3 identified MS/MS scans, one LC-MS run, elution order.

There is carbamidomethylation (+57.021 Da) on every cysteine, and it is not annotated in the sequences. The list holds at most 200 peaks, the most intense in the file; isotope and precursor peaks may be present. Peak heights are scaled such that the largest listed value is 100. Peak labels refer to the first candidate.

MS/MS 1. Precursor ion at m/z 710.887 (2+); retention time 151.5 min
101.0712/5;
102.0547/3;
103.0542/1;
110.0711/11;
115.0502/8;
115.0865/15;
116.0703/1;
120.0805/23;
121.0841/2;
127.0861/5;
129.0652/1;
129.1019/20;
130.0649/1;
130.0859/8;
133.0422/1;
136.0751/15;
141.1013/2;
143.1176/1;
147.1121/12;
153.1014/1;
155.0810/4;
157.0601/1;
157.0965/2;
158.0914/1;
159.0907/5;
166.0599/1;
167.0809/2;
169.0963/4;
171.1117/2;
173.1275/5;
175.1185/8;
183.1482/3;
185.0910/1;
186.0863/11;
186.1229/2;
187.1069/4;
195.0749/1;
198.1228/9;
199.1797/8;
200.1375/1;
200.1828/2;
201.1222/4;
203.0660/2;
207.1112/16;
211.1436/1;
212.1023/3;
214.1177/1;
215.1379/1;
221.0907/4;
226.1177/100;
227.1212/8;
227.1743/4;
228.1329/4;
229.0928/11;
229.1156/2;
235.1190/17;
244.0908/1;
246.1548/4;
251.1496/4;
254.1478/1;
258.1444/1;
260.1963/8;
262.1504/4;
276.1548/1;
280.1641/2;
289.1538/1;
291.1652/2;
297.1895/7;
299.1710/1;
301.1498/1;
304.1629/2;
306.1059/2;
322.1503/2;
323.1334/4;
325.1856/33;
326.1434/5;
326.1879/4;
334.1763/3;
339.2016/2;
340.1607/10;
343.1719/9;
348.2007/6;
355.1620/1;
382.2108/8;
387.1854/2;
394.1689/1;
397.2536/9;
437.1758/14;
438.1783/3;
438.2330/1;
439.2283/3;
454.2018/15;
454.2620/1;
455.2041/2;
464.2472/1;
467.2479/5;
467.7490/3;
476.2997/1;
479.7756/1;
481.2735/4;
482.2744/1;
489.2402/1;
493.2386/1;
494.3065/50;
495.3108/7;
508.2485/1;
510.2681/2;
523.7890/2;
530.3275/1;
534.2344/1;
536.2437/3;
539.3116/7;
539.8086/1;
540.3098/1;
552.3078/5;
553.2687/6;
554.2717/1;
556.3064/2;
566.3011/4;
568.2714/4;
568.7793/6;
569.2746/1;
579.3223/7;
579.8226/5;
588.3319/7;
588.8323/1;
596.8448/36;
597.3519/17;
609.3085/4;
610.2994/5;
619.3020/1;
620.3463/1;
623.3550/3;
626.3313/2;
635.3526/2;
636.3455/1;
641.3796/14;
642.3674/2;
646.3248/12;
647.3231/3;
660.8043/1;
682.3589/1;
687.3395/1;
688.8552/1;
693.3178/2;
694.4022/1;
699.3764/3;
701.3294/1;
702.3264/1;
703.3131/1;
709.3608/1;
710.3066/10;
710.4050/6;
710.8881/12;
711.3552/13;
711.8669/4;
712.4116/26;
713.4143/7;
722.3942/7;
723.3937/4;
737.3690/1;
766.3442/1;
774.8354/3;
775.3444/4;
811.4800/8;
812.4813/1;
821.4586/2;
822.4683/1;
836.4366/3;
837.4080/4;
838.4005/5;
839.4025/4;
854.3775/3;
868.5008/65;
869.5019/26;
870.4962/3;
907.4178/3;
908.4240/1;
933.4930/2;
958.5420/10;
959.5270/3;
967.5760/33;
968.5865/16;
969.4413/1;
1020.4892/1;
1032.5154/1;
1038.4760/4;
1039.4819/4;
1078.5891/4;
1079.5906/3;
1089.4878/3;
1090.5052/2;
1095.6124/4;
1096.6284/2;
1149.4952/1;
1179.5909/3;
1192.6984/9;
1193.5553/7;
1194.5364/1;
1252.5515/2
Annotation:
| m/z | ion |
|---|---|
| 101.07 | immonium Q |
| 110.07 | immonium H |
| 115.05 | b1 |
| 120.08 | immonium F |
| 121.08 | immonium F M+1 |
| 129.10 | y1-H2O |
| 130.09 | y1-NH3 |
| 143.12 | VA-CO internal |
| 147.11 | y1 |
| 157.10 | VG internal |
| 171.11 | VA internal |
| 198.12 | PQ-CO internal |
| 200.14 | QV-CO internal |
| 212.10 | NP internal |
| 226.12 | PQ internal |
| 227.12 | PQ internal M+1 |
| 228.13 | QV internal |
| 229.09 | b2 |
| 235.12 | PH internal |
| 251.15 | HI internal |
| 260.20 | y2 |
| 325.19 | PQV internal |
| 326.14 | b3 |
| 326.19 | PQV internal M+1 |
| 340.16 | NPQ internal |
| 348.20 | y6-NH3²⁺ |
| 397.25 | y3 |
| 437.18 | b4-NH3 |
| 438.18 | b4-NH3 M+1 |
| 439.23 | NPQV internal |
| 454.20 | b4 |
| 455.20 | b4 M+1 |
| 476.30 | y4-H2O |
| 481.27 | PQVGV internal |
| 482.27 | PQVGV internal M+1 |
| 494.31 | y4 |
| 495.31 | y4 M+1 |
| 536.24 | b5-NH3 |
| 553.27 | b5 |
| 554.27 | b5 M+1 |
| 588.33 | y11-NH3²⁺ |
| 588.83 | y11-NH3²⁺ M+1 |
| 596.84 | y11²⁺ |
| 597.35 | y11²⁺ M+1 |
| 610.30 | b6 |
| 641.38 | y5 |
| 710.89 | prec²⁺ |
| 811.48 | y7 |
| 812.48 | y7 M+1 |
| 868.50 | y8 |
| 869.50 | y8 M+1 |
| 967.58 | y9 |
| 968.59 | y9 M+1 |
| 1078.59 | y10-NH3 |
| 1079.59 | y10-NH3 M+1 |
| 1095.61 | y10 |
| 1192.70 | y11 |
Putative IDs:
- (+43.01)-ANPQVGVAFPHIK | 99%
Molecular formula: C65H101N19O17 | Bonds covered: 11 of 12

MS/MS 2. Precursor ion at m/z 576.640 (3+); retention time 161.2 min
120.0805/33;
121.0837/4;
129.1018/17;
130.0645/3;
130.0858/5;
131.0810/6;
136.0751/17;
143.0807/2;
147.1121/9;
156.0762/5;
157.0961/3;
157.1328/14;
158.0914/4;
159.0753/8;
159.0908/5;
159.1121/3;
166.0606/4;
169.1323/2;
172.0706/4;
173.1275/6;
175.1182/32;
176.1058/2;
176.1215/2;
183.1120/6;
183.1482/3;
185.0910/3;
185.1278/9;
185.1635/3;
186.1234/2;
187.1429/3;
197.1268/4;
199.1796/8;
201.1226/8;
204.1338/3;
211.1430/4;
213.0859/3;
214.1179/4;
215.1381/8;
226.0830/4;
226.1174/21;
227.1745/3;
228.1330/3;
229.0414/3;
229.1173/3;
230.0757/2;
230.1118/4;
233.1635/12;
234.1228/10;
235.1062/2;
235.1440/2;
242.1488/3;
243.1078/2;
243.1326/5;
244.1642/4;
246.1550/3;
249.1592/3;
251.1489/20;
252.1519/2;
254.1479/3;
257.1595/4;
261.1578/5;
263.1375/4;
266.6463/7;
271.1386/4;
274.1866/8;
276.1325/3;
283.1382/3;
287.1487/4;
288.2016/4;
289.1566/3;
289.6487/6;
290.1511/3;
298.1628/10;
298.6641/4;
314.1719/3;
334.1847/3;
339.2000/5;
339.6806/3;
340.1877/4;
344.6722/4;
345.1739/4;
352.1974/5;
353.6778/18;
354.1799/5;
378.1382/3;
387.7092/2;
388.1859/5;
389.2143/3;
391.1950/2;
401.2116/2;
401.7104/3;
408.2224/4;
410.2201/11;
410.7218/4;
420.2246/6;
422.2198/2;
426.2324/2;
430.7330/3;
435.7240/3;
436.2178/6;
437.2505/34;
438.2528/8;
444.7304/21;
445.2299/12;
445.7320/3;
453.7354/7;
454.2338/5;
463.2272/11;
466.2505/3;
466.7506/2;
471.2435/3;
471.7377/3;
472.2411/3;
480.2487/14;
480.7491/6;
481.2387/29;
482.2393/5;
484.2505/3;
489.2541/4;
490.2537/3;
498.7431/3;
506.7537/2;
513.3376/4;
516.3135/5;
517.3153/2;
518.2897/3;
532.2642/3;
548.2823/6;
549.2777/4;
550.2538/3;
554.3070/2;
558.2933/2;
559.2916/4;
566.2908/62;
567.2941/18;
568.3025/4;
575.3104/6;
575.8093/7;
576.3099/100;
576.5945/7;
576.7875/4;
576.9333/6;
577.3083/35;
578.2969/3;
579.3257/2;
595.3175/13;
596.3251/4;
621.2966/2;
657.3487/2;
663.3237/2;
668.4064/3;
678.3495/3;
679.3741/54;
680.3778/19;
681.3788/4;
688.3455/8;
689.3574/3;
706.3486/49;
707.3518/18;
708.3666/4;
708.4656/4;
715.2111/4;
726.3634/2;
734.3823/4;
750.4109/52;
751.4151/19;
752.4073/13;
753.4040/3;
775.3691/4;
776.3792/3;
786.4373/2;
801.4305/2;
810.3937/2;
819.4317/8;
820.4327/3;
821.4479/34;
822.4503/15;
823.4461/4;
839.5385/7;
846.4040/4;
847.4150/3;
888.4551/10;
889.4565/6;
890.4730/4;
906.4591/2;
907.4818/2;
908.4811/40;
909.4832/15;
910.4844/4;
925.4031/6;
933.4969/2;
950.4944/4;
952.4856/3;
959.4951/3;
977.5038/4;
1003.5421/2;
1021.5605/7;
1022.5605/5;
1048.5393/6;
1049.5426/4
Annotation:
| m/z | ion |
|---|---|
| 131.08 | SA-CO internal |
| 136.08 | immonium Y |
| 143.08 | AA internal |
| 157.13 | AL-CO internal |
| 158.09 | y1-NH3 |
| 159.08 | SA internal |
| 173.13 | LS-CO internal |
| 175.12 | y1 |
| 176.12 | y1 M+1 |
| 183.11 | LS-H2O internal |
| 185.13 | AL internal |
| 201.12 | LS internal |
| 215.14 | LE-CO internal |
| 226.12 | PQ internal |
| 230.11 | SAA internal |
| 235.14 | YV-CO internal |
| 242.15 | QL internal |
| 243.13 | LE internal |
| 251.15 | b2 |
| 252.15 | b2 M+1 |
| 257.16 | y2-NH3 |
| 263.14 | YV internal |
| 274.19 | y2 |
| 289.65 | b5²⁺ |
| 290.15 | b5²⁺ M+1 |
| 314.17 | ALE internal |
| 334.18 | b3-H2O |
| 339.20 | PQL internal |
| 340.19 | y5²⁺ |
| 344.67 | b6-H2O²⁺ |
| 345.17 | b6-H2O²⁺ M+1 |
| 352.20 | b3 |
| 353.68 | b6²⁺ |
| 354.18 | b6²⁺ M+1 |
| 401.21 | b7-H2O²⁺ |
| 401.71 | b7-NH3²⁺ |
| 410.22 | b7²⁺ |
| 410.72 | b7²⁺ M+1 |
| 420.22 | y3-NH3 |
| 426.23 | PQLS internal |
| 437.25 | y3 |
| 438.25 | y3 M+1 |
| 444.73 | b8-H2O²⁺ |
| 445.23 | b8-H2O²⁺ M+1 |
| 445.73 | b8-H2O²⁺ M+2 |
| 453.74 | b8²⁺ |
| 454.23 | b8²⁺ M+1 |
| 463.23 | b4-H2O |
| 480.25 | b9-H2O²⁺ |
| 480.75 | b9-H2O²⁺ M+1 |
| 481.24 | b4 |
| 482.24 | b4 M+1 |
| 489.25 | b9²⁺ |
| 548.28 | y4-H2O |
| 566.29 | y4 |
| 567.29 | y4 M+1 |
| 568.30 | PQLSAA internal |
| 576.31 | prec³⁺ |
| 678.35 | a6 |
| 679.37 | y5 |
| 680.38 | y5 M+1 |
| 681.38 | y5 M+2 |
| 706.35 | b6 |
| 707.35 | b6 M+1 |
| 750.41 | y6 |
| 751.42 | y6 M+1 |
| 819.43 | b7 |
| 820.43 | b7 M+1 |
| 821.45 | y7 |
| 822.45 | y7 M+1 |
| 823.45 | y7 M+2 |
| 888.46 | b8-H2O |
| 889.46 | b8-H2O M+1 |
| 890.47 | y8-H2O |
| 906.46 | b8 |
| 908.48 | y8 |
| 909.48 | y8 M+1 |
| 910.48 | y8 M+2 |
| 959.50 | b9-H2O |
| 977.50 | b9 |
| 1021.56 | y9 |
| 1022.56 | y9 M+1 |
| 1048.54 | b10 |
| 1049.54 | b10 M+1 |
Putative IDs:
- IHTEPQLSAALEYVR selected as M+1 | 90%
Molecular formula: C77H123N21O24 | Bonds covered: 13 of 14

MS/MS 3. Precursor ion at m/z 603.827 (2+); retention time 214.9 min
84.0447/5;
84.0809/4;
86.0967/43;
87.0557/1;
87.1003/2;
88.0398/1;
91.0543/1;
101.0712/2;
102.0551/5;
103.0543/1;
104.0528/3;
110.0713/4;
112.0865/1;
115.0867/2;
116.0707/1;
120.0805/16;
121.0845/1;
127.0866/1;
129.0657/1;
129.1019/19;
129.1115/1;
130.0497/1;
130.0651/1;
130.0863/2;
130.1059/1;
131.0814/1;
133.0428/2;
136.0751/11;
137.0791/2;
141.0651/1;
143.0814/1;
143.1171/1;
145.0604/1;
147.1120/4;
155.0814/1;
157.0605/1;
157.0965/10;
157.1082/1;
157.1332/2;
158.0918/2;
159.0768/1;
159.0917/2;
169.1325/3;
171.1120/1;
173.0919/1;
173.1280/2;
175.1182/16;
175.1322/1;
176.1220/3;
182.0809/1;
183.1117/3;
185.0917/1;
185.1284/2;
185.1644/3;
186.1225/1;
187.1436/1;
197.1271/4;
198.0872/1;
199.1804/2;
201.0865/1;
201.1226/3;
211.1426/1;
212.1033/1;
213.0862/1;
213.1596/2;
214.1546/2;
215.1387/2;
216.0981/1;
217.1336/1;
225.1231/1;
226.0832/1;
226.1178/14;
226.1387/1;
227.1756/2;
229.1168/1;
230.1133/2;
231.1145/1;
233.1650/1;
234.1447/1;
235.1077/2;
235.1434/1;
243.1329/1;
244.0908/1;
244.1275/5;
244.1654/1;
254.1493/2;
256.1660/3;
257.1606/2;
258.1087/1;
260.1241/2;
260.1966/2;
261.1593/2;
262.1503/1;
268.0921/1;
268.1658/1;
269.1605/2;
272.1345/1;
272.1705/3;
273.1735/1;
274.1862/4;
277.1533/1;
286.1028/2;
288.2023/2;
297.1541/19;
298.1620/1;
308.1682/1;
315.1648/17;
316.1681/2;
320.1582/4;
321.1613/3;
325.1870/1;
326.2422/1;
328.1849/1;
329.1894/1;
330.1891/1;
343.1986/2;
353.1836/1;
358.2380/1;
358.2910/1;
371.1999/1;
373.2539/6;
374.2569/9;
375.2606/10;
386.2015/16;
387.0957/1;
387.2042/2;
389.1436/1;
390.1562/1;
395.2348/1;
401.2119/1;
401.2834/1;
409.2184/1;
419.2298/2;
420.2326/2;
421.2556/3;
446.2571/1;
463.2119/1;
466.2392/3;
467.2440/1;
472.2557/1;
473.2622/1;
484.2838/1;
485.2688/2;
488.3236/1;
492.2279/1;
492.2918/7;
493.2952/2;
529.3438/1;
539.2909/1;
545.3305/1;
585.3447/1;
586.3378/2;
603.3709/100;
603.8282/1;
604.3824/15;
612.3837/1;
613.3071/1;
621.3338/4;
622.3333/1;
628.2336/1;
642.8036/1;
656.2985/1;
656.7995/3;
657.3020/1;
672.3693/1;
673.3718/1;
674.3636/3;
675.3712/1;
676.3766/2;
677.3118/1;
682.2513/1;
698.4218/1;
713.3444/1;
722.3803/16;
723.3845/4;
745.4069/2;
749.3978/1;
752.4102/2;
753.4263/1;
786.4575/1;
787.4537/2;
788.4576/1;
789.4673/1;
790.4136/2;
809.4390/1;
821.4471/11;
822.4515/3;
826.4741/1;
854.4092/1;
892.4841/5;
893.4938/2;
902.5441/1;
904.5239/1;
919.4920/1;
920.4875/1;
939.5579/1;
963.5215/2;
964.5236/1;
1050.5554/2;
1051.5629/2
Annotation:
| m/z | ion |
|---|---|
| 84.04 | immonium E-H2O |
| 86.10 | immonium L/I |
| 87.10 | immonium L/I M+1 |
| 102.06 | immonium E |
| 112.09 | immonium R-NH3 |
| 115.09 | AA-CO internal |
| 120.08 | immonium F |
| 121.08 | immonium F M+1 |
| 129.10 | a1 |
| 129.11 | immonium R |
| 131.08 | SA-CO internal |
| 141.07 | SA-H2O internal |
| 143.08 | AA internal |
| 143.12 | AV-CO internal |
| 157.10 | b1 |
| 157.11 | y1-H2O |
| 158.09 | y1-NH3 |
| 159.08 | SA internal |
| 171.11 | AV internal |
| 173.09 | EA-CO internal |
| 173.13 | VT-CO internal |
| 175.12 | y1 |
| 176.12 | y1 M+1 |
| 183.11 | VT-H2O internal |
| 201.09 | EA internal |
| 201.12 | VT internal |
| 212.10 | SAA-H2O internal |
| 226.12 | b2-H2O |
| 230.11 | SAA internal |
| 231.11 | SAA internal M+1 |
| 244.13 | b2 |
| 257.16 | y2-NH3 |
| 274.19 | y2 |
| 297.15 | b3-H2O |
| 315.16 | b3 |
| 316.17 | b3 M+1 |
| 343.20 | AAVT internal |
| 353.18 | y6-NH3²⁺ |
| 386.20 | b4 |
| 387.20 | b4 M+1 |
| 421.26 | y3 |
| 485.27 | b5 |
| 492.29 | y4 |
| 493.30 | y4 M+1 |
| 603.83 | prec²⁺ |
| 621.33 | y5 |
| 622.33 | y5 M+1 |
| 722.38 | y6 |
| 723.38 | y6 M+1 |
| 821.45 | y7 |
| 822.45 | y7 M+1 |
| 892.48 | y8 |
| 893.49 | y8 M+1 |
| 963.52 | y9 |
| 964.52 | y9 M+1 |
| 1050.56 | y10 |
| 1051.56 | y10 M+1 |
Putative IDs:
- (+43.01)-LSAAVTEAFVR | 99%
Molecular formula: C53H87N15O17 | Bonds covered: 10 of 10

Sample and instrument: Species: Homo sapiens. Sample conditions: material: glioblastoma cell line cells. MS/MS fragmentation: HCD.